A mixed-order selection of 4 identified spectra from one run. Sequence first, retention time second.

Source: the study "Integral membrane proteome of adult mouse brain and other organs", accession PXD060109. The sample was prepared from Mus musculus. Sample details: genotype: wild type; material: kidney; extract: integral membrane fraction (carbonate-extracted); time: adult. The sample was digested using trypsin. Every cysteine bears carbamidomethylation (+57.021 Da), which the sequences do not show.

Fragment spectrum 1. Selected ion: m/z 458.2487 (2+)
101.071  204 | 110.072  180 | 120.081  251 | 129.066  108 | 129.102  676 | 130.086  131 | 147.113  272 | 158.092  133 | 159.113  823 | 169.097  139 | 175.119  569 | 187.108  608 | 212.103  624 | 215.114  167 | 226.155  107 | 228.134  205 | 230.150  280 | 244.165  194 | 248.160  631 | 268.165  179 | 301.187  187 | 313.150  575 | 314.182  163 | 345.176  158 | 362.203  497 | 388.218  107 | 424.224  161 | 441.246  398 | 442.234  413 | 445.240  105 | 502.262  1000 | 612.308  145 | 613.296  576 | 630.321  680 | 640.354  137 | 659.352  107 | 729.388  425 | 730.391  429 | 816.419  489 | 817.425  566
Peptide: VSVQGGSGPK (very strong)
Fragment matches: 101.07 (imm. Q), 129.10 (y1-H2O), 130.09 (y1-NH3), 147.11 (y1), 159.11 (a2), 169.10 (b2-H2O), 187.11 (b2), 226.16 (y2-H2O), 228.13 (internal VQ), 244.17 (y2), 268.17 (b3-H2O), 301.19 (y3), 388.22 (y4), 445.24 (y5), 502.26 (y6), 612.31 (y7-H2O), 613.30 (y7-NH3), 630.32 (y7), 729.39 (y8), 816.42 (y9)
Eluted at 23.5 min

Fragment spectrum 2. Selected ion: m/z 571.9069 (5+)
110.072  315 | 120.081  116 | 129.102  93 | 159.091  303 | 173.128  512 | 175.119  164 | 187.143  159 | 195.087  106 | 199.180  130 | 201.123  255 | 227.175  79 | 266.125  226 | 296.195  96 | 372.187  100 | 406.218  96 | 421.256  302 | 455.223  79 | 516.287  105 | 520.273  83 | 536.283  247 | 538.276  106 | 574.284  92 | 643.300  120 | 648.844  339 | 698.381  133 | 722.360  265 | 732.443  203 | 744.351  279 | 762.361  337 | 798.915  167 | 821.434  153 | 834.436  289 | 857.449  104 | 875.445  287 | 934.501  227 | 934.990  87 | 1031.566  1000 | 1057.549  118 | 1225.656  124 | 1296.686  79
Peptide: KQDTTSTIISIASNVAGHPLVWDFVR (very strong)
Fragment matches: 110.07 (imm. H), 120.08 (b2-H2O^2+), 159.09 (imm. W), 173.13 (internal IS-CO), 175.12 (y1), 195.09 (internal GH), 199.18 (internal II-CO), 201.12 (internal IS), 227.18 (internal II), 266.13 (internal AGH), 372.19 (b3), 421.26 (y3), 455.22 (b4-H2O), 516.29 (y8^2+), 536.28 (y4), 574.28 (b5), 643.30 (b6-H2O), 648.84 (y11^2+), 698.38 (y12^2+), 722.36 (y5), 744.35 (b7-H2O), 762.36 (b7), 798.92 (y14^2+), 821.43 (y6), 834.44 (y15^2+), 875.45 (b8), 1031.57 (y8), 1057.55 (b10-H2O), 1225.66 (y10), 1296.69 (y11)
Eluted at 138.2 min

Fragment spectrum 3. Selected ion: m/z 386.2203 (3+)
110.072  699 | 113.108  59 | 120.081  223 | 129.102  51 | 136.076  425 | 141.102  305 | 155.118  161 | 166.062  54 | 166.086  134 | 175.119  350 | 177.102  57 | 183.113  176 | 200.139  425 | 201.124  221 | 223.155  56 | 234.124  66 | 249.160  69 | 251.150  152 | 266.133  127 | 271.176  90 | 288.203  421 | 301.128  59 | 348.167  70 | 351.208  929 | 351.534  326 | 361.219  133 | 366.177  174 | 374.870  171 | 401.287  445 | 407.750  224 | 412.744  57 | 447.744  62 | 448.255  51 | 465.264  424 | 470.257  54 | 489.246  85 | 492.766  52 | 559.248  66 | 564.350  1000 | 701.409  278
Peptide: NIDLHYIIR (very strong)
Fragment matches: 110.07 (imm. H), 136.08 (imm. Y), 175.12 (y1), 200.14 (a2), 223.16 (internal LH-CO), 251.15 (internal LH), 271.18 (y2-NH3), 288.20 (y2), 301.13 (internal HY), 351.21 (y5^2+), 366.18 (internal DLH), 401.29 (y3), 407.75 (y6^2+), 465.26 (y7^2+), 564.35 (y4), 701.41 (y5)
Eluted at 96.1 min

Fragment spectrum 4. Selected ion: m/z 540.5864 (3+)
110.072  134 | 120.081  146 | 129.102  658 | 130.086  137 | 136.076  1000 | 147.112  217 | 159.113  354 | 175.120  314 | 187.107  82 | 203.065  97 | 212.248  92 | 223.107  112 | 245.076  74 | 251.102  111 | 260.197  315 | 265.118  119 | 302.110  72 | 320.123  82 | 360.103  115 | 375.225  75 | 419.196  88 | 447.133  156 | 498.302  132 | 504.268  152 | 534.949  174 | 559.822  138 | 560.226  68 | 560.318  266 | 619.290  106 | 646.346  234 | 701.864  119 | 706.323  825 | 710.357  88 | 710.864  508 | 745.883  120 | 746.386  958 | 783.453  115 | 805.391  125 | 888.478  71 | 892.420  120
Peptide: YSSVYGASVSDEDLK (very strong)
Fragment matches: 129.10 (y1-H2O), 130.09 (y1-NH3), 136.08 (imm. Y), 147.11 (y1), 223.11 (a2), 251.10 (b2), 260.20 (y2), 320.12 (b3-H2O), 360.10 (internal DED), 375.23 (y3), 419.20 (b4-H2O), 447.13 (internal SDED), 504.27 (y4), 619.29 (y5), 706.32 (y6), 805.39 (y7), 892.42 (y8)
Eluted at 73.3 min